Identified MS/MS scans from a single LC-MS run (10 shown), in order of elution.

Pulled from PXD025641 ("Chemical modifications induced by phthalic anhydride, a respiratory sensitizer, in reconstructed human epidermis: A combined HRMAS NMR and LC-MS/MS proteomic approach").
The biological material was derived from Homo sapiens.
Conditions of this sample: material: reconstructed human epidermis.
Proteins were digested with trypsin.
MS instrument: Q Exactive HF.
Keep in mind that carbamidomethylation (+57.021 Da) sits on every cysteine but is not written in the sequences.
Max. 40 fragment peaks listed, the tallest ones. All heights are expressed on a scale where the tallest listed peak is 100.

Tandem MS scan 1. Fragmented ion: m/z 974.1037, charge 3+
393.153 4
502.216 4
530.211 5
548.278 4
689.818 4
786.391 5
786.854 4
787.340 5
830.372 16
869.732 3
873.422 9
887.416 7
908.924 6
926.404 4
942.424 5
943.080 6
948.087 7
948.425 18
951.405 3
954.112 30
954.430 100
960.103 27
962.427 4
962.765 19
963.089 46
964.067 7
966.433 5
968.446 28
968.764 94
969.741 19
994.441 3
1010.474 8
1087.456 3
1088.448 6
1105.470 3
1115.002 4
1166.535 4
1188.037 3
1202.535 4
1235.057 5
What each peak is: 393.153 b4-NH3 | 530.211 b5-NH3 | 548.278 y5 | 689.818 y13 2+ | 786.391 y7 | 786.854 y15 2+ | 830.372 y16 2+ | 873.422 y8 | 1010.474 y9 | 1087.456 b10-H2O | 1088.448 b10-NH3 | 1105.470 b10
Best match: QGSHHEQSVDRSGHSGSHHSHTTSQGR
P(correct): 0.90

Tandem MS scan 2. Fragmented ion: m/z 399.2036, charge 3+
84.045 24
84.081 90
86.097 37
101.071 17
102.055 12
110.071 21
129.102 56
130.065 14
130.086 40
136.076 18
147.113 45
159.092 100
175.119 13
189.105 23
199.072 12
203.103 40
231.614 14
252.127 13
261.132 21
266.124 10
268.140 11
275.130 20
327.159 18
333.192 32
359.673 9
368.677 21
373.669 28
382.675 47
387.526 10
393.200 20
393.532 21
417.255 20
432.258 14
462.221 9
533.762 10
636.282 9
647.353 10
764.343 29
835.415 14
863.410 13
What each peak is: 84.045 a1 | 84.081 K-NH3 immonium | 101.071 Q immonium | 110.071 H immonium | 129.102 y1-H2O | 130.086 y1-NH3 | 147.113 y1 | 159.092 W immonium | 203.103 b3 2+ | 231.614 b4 2+ | 266.124 b5-H2O 2+ | 268.140 b2 | 275.130 b5 2+ | 333.192 y2 | 373.669 b7-H2O 2+ | 382.675 b7 2+ | 393.200 parent-H2O 3+ | 393.532 parent-NH3 3+ | 432.258 y3 | 462.221 b4 | 636.282 b6 | 647.353 y5 | 764.343 b7 | 835.415 a8 | 863.410 b8
Best match: [Gln->pyro-Glu]-QRHGSSQVWK
P(correct): 0.99

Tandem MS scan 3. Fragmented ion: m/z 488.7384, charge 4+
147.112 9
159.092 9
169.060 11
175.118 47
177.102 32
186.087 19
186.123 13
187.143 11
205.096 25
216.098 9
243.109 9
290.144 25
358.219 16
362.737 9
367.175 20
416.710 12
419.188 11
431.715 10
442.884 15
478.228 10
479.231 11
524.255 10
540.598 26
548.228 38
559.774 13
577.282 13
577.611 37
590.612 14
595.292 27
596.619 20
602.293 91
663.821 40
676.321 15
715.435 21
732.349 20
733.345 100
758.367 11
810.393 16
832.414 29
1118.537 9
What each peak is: 175.118 y1 | 177.102 a2 | 186.087 int GQ | 186.123 int GK | 205.096 b2 | 216.098 int SQ | 243.109 int GQG | 290.144 y2 | 367.175 y6 2+ | 416.710 y7 2+ | 419.188 y3 | 442.884 y12 3+ | 524.255 y9 2+ | 540.598 y15 3+ | 548.228 y4 | 559.774 y10 2+ | 595.292 y11 2+ | 602.293 y17 3+ | 663.821 y12 2+ | 676.321 y5 | 732.349 y13 2+ | 733.345 y6 | 758.367 b15-H2O 2+ | 810.393 y15 2+ | 832.414 y7 | 1118.537 y10
Best match: FGQGVHHAASQVGKEEDR
P(correct): 0.99

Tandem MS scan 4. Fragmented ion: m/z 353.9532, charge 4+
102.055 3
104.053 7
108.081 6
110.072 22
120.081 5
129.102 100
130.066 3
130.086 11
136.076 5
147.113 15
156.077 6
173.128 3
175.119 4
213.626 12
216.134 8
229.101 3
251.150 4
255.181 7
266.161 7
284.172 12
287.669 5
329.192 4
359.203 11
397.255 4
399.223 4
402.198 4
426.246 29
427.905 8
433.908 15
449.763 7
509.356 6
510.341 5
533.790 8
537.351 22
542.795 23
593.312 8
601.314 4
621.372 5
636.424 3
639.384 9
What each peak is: 102.055 E immonium | 104.053 M immonium | 110.072 H immonium | 129.102 y1-H2O | 130.086 y1-NH3 | 147.113 y1 | 173.128 a2 | 266.161 y2-H2O | 284.172 y2 | 397.255 y3 | 402.198 int SKGE | 433.908 y11 3+ | 449.763 y7 2+ | 510.341 y4 | 533.790 y9-H2O 2+ | 542.795 y9 2+ | 621.372 y5-H2O | 639.384 y5
Best match: LSKGEMKELLHK
P(correct): 0.99

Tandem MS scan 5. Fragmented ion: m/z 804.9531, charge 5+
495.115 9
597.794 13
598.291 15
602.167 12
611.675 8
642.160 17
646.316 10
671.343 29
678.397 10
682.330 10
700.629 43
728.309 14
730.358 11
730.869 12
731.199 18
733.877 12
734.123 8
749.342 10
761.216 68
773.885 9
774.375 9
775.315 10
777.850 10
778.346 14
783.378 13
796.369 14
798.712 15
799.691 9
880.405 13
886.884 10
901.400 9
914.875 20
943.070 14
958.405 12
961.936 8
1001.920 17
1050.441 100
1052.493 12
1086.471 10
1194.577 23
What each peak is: 597.794 b10 2+ | 598.291 b10 2+ 13C | 646.316 b11 2+ | 700.629 y20 3+ | 730.358 b13 2+ | 749.342 y13 2+ | 773.885 b14 2+ | 777.850 y14 2+ | 778.346 y14 2+ 13C | 914.875 y17 2+ | 943.070 y28 3+ | 958.405 y18 2+ | 1001.920 y19 2+ | 1050.441 y20 2+ | 1194.577 b10
Best match: CPPKNPVQCLPPASSGCAPSSGGCGPSSEGGCFLNHHR
P(correct): 0.90

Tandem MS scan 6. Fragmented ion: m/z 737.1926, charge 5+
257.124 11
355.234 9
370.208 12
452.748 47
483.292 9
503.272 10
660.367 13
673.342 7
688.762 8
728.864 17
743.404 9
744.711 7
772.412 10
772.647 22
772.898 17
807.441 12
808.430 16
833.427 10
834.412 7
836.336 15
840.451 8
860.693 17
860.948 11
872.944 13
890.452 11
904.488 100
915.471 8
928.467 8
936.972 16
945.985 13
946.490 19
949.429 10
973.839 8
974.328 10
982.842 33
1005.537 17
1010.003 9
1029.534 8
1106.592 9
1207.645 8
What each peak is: 257.124 int QQ | 355.234 b3 | 370.208 int LQQ | 452.748 y7 2+ | 483.292 b4 | 503.272 y8 2+ | 660.367 y5 | 807.441 y6 | 904.488 y7 | 945.985 y17 2+ | 946.490 y17 2+ 13C | 1005.537 y8 | 1029.534 y27 3+ | 1106.592 y9 | 1207.645 y10
Best match: ILQQIPDHPKHFSIHPDTGVITTTTPFLDREK
P(correct): 0.90

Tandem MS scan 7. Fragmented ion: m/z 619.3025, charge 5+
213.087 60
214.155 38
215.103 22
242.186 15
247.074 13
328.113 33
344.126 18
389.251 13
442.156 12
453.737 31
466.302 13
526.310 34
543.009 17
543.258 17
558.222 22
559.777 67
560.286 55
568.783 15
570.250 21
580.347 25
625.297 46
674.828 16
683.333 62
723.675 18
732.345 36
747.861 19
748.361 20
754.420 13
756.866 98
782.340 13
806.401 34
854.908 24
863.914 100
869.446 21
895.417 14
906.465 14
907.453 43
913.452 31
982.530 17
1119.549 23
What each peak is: 213.087 int PD | 214.155 a2 | 215.103 int VD | 242.186 int LK | 247.074 int DM | 328.113 int PDD | 344.126 int PDM | 389.251 y3 | 442.156 int NPDD | 453.737 b8-H2O 2+ | 466.302 b4-NH3 | 526.310 y4 | 558.222 int PDMVD | 559.777 b10-H2O 2+ | 568.783 b10 2+ | 580.347 b5-NH3 | 625.297 b11-H2O 2+ | 674.828 b12-H2O 2+ | 683.333 y11 2+ | 723.675 y18 3+ | 732.345 b13-H2O 2+ | 747.861 y12-H2O 2+ | 748.361 y12-NH3 2+ | 754.420 y6 | 756.866 y12 2+ | 806.401 y13 2+ | 854.908 y14-H2O 2+ | 863.914 y14 2+ | 869.446 y7 | 906.465 b8-H2O | 907.453 b8-NH3 | 913.452 y15 2+ | 982.530 y8
Best match: QILKNPDDPDMVDVFMDHLDIDHNKK
P(correct): 0.90

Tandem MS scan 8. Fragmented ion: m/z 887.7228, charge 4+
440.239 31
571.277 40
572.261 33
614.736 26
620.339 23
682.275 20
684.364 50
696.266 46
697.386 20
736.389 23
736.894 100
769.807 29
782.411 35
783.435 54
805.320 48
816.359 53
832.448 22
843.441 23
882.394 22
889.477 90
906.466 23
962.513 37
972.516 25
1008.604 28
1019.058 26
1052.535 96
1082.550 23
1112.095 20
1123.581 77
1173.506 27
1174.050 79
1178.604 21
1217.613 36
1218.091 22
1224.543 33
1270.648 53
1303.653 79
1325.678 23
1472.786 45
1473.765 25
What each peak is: 440.239 b9 2+ | 572.261 b6 | 620.339 y5 | 782.411 b8 | 962.513 y17 2+ | 1019.058 y18 2+ | 1112.095 y19 2+ | 1178.604 b12 | 1303.653 y11 | 1325.678 b13
Best match: AKGGEEPLPEGLFWLLVTGHIPTEEQVSWLSK
P(correct): 0.90

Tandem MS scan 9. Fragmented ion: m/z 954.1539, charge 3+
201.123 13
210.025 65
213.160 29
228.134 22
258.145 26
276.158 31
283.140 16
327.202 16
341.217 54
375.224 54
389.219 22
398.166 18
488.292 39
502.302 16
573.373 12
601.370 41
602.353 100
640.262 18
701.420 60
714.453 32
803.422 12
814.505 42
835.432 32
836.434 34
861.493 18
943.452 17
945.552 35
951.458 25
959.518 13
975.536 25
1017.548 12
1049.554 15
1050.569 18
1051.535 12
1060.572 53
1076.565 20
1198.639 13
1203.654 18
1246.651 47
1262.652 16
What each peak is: 213.160 b2 | 228.134 int VQ | 258.145 y2-H2O | 276.158 y2 | 283.140 int NPA | 327.202 int LVN | 341.217 b3 | 375.224 y3 | 389.219 int QFL | 398.166 int PAND | 488.292 b4 | 502.302 int QFLL | 573.373 a5 | 601.370 b5 | 602.353 y5 | 701.420 y6 | 714.453 b6 | 814.505 y7 | 861.493 b7 | 943.452 y17 2+ | 945.552 y8 | 975.536 b8 | 1060.572 y9 | 1246.651 y10
Best match: LVQFLLM[Oxidation]NPANDGGQWDMLVNIVEK
P(correct): 0.99

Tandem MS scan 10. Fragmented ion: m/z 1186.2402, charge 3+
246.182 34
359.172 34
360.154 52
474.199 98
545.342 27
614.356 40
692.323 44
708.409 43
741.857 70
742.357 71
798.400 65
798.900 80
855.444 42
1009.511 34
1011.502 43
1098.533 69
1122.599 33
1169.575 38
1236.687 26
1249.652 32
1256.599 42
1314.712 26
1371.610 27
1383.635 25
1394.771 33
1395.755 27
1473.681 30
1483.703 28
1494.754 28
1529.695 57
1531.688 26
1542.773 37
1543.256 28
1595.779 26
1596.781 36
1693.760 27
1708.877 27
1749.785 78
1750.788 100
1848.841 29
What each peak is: 246.182 y2 | 359.172 int PFN | 360.154 b3 | 474.199 b4 | 545.342 y4 | 692.323 b12 2+ | 708.409 y5 | 741.857 b13 2+ | 742.357 b13 2+ 13C | 798.400 b14 2+ | 798.900 b14 2+ 13C | 1011.502 y8 | 1098.533 y9 | 1169.575 y10 | 1256.599 y11 | 1371.610 y12 | 1383.635 b12 | 1529.695 y14 | 1595.779 b14 | 1596.781 b14 13C | 1708.877 b15 | 1749.785 y16 | 1750.788 y16 13C | 1848.841 y17
Best match: DPFNPFELTNHAVLLVGYGTDSASGMDYWIVK
P(correct): 0.99